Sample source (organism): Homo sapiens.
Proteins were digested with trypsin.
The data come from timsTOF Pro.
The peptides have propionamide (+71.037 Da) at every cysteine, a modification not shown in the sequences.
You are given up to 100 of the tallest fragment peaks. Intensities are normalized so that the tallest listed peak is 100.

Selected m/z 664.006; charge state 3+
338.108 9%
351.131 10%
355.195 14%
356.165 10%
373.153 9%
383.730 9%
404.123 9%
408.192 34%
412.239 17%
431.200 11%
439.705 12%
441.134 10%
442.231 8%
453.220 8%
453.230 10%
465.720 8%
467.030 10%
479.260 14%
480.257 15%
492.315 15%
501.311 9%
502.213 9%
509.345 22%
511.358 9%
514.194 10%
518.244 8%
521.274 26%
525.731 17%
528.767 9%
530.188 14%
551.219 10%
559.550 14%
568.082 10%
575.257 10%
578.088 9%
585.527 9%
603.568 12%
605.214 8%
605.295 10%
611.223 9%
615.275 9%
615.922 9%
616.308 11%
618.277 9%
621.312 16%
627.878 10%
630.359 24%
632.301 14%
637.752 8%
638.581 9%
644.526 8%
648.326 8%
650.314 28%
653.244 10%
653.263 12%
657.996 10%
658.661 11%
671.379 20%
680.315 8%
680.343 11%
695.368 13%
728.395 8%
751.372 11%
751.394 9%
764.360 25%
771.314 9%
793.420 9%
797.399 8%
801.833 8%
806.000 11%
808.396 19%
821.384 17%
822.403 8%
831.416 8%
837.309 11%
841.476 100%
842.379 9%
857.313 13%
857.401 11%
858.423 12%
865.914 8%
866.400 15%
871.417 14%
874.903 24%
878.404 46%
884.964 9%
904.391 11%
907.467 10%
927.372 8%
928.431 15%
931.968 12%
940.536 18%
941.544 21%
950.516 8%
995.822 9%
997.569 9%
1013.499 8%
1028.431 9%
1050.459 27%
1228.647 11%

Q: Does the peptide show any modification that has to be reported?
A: Yes, namely oxidation on M19.

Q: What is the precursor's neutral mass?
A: 1988.996 Da = 3 × (m/z − 1.00728).

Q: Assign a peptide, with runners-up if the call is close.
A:
* KIPGISSTGVGDGGNELGM[Oxidation]GK (confidence 0.99)

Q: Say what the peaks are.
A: 355.195: internal-PGIS, 383.730: b8-H2O++, 408.192: y4, 412.239: b9-H2O++, 439.705: y9++, 442.231: internal-PGISS, 492.315: b5-NH3, 509.345: b5, 521.274: y5, 525.731: y11++, 575.257: y12++, 632.301: y6-H2O, 650.314: y6, 657.996: prec-H2O+++, 764.360: y7, 821.384: y8, 841.476: b9, 865.914: y19-H2O++, 866.400: y19-NH3++, 874.903: y19++, 878.404: y9, 940.536: b10, 941.544: b10 iso1, 997.569: b11, 1050.459: y11
Further peaks fit a co-eluting peptide: KNYMSNPSYNYEIVNR, charge 3, m/z 664.65; its peaks: 501.311: y4, 630.359: y5, 793.420: y6, 907.467: y7